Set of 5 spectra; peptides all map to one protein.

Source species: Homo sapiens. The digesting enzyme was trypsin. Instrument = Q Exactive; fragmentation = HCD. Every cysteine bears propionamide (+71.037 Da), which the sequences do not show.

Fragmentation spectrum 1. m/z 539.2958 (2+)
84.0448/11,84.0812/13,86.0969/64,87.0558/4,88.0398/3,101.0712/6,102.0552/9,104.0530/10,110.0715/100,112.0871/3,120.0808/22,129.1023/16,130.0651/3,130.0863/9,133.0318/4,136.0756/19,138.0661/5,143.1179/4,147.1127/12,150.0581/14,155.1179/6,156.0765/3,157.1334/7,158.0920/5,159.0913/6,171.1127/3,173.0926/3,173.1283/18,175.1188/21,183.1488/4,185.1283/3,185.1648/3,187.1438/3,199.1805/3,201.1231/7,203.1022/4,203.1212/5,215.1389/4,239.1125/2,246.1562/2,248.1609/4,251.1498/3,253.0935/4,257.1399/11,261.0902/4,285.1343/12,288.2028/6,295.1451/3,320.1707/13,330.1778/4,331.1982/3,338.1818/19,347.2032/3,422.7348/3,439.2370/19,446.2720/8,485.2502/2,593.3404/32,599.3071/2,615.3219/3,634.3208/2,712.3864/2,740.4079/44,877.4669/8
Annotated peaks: 86.0969 imm L/I; 110.0715 imm H; 112.0871 imm R-NH3; 120.0808 imm F; 158.0920 y1-NH3+; 173.0926 int TA; 173.1283 a2+; 175.1188 y1+; 201.1231 b2+; 246.1562 y2+; 251.1498 int LH; 257.1399 int HF-CO; 285.1343 int HF; 295.1451 int FF; 320.1707 b3-H2O+; 330.1778 y3-NH3+; 338.1818 b3+; 347.2032 y3+; 439.2370 y7++; 446.2720 y4+; 485.2502 b4+; 593.3404 y5+; 740.4079 y6+; 877.4669 y7+
Ranking:
#1 SLHFFVTAR (99%)

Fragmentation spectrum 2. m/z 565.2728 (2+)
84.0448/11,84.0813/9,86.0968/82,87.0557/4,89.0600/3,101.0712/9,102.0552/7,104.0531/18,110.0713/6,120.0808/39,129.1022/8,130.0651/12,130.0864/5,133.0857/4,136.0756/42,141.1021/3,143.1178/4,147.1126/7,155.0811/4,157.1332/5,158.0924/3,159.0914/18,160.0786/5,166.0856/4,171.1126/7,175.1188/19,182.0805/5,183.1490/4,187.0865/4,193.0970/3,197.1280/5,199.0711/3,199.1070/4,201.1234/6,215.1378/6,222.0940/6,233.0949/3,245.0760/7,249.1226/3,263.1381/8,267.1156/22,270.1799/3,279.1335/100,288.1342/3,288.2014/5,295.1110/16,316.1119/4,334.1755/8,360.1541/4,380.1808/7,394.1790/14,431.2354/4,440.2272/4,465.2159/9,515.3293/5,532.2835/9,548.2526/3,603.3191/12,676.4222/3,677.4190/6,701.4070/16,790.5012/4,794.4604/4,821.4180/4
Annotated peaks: 104.0531 imm M; 136.0756 imm Y; 159.0914 imm W; 182.0805 y1+; 267.1156 a2+; 270.1799 int VAV; 279.1335 y2+; 295.1110 b2+; 334.1755 int YVA; 380.1808 y3+; 394.1790 b3+; 465.2159 b4+; 548.2526 y4-H2O+
Ranking:
#1 MYVAVWTPY (99%)

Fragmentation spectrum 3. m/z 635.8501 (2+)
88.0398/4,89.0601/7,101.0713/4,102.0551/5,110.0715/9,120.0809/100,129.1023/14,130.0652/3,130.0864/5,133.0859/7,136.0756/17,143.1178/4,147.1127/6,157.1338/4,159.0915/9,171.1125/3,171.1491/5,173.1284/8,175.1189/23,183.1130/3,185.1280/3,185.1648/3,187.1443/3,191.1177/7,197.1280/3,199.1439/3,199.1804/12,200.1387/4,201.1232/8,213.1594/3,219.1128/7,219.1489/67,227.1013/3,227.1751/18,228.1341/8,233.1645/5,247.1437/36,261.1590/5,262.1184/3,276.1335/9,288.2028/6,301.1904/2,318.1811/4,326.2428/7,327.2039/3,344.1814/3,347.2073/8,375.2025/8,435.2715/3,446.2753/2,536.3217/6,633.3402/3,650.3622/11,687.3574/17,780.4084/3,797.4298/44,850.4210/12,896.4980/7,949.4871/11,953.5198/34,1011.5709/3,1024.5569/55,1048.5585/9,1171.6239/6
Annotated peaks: 120.0809 imm F; 175.1189 y1+; 191.1177 int FA-CO; 219.1128 int FA; 219.1489 a2+; 228.1341 int AGV; 233.1645 int FL-CO; 247.1437 b2+; 261.1590 int FL; 262.1184 int FN; 276.1335 int FAG; 288.2028 y2+; 318.1811 b3+; 347.2073 a4+; 375.2025 b4+; 435.2715 y3+; 536.3217 y4+; 633.3402 y5-NH3+; 650.3622 y5+; 780.4084 y6-NH3+; 797.4298 y6+; 896.4980 y7+; 953.5198 y8+; 1024.5569 y9+; 1171.6239 y10+
Ranking:
#1 VFAGVFNTFLR (99%)

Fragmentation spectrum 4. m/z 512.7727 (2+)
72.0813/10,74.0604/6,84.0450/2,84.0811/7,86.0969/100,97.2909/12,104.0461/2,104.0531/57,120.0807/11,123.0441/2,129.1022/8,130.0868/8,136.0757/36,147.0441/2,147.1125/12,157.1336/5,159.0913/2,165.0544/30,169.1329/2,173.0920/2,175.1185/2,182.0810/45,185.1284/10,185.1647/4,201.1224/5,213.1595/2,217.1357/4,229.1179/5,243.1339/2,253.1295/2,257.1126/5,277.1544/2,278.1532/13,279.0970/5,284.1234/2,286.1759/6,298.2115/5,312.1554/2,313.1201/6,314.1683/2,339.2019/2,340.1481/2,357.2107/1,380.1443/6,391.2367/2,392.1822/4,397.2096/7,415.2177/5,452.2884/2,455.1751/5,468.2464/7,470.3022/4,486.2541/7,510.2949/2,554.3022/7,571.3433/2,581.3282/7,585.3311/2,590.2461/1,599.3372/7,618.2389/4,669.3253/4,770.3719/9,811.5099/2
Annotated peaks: 74.0604 imm T; 84.0450 imm E-H2O; 86.0969 imm L/I; 104.0531 imm M; 136.0757 imm Y; 157.1336 a2+; 173.0920 int TA; 182.0810 y1+; 185.1284 b2+; 243.1339 int LE; 286.1759 int TAL; 298.2115 b3+; 313.1201 y2+; 314.1683 int ALE; 415.2177 int ALET; 510.2949 b5-H2O+; 571.3433 a6+; 581.3282 b6-H2O+; 599.3372 b6+
Ranking:
#1 LALETALMY (98%)

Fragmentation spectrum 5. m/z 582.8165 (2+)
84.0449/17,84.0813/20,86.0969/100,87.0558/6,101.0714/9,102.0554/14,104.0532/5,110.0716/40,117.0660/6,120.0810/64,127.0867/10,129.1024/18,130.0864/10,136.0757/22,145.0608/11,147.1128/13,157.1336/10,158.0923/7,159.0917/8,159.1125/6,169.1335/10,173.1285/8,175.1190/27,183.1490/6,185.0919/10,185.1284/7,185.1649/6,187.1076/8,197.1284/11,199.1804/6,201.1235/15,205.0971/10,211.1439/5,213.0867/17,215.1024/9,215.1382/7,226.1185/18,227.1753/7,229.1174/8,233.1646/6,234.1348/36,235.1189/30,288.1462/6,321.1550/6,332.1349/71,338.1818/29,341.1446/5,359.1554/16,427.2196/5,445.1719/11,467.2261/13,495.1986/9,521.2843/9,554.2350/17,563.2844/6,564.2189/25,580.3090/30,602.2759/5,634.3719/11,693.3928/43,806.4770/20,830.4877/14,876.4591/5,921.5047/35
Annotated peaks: 84.0449 imm E-H2O; 86.0969 imm L/I; 102.0554 imm E; 117.0660 a2+; 136.0757 imm Y; 145.0608 b2+; 158.0923 y1-NH3+; 175.1190 y1+; 226.1185 b3-H2O+; 321.1550 y2-NH3+; 338.1818 y2+; 341.1446 b4-H2O+; 359.1554 b4+; 467.2261 y3+; 563.2844 y4-NH3+; 580.3090 y4+; 693.3928 y5+; 806.4770 y6+; 921.5047 y7+
Ranking:
#1 GSVDILLEYR (99%)

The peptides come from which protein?
Coagulation factor XIII A chain (F13A1, P00488).

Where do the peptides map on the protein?
MYVAVWTPY (160-168), GSVDILLEYR (295-304), VFAGVFNTFLR (317-327), LALETALMY (493-501), SLHFFVTAR (604-612).

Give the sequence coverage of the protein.
Covered residues: 48/732 (7%).